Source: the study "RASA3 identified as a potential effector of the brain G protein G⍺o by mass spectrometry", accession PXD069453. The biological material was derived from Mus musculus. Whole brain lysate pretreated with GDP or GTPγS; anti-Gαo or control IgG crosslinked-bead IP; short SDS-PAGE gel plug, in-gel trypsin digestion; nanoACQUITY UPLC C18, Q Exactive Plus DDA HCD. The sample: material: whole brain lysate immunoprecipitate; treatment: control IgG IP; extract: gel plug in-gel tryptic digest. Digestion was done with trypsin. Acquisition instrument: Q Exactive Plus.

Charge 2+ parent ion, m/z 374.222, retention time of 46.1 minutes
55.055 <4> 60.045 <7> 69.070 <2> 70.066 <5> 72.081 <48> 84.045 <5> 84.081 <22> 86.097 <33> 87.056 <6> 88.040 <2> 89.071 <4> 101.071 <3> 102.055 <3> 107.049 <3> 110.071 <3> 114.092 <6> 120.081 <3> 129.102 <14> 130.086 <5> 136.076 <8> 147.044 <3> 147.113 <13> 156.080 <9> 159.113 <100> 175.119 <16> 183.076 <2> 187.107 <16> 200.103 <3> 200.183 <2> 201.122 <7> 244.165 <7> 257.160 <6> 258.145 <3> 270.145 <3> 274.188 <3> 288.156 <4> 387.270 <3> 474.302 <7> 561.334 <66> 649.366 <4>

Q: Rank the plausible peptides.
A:
1) SVSSIVR, probability 0.99

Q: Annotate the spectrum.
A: 159.11 is a2, 561.33 is y5, 72.08 is immonium V, 86.10 is immonium L/I, 187.11 is b2, 175.12 is y1, 201.12 is internal SI, 474.30 is y4, 60.05 is a1, 257.16 is y2-NH3, 288.16 is internal SSI, 387.27 is y3, 270.15 is internal SSI-H2O, 274.19 is y2